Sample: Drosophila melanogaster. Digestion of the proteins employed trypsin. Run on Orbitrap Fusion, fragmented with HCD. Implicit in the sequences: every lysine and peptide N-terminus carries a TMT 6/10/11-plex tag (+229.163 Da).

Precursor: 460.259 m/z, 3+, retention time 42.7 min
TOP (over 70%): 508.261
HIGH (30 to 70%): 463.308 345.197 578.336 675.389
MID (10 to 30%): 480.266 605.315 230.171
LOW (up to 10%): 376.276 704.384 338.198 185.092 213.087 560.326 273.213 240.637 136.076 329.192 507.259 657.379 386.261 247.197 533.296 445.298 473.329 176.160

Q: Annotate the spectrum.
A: 376.276 (y1 +K), 463.308 (y2 +S), 578.336 (y3 +D), 675.389 (y4 +P), 338.198 (y4++), 345.197 (b1 +D), 508.261 (b2 +Y), 605.315 (b3 +P), 704.384 (b4 +V), 445.298 (y2-H2O), 560.326 (y3-H2O), 657.379 (y4-H2O), 329.192 (y4-H2O++), 480.266 (a2), 185.092 (internal-PD-CO), 213.087 (internal-PD), 136.076 (Y immonium), 230.171 (intact tag)

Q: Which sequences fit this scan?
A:
1) DYPVPDSK (prob. 0.99)

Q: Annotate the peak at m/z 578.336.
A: m/z 578.336 is y3: the last 3 residues (DSK), charge 1+.

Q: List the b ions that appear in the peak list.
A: b1, b2, b3 and b4.

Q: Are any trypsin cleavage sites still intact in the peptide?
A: No, none.

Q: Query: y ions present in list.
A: y1, y2, y3 and y4.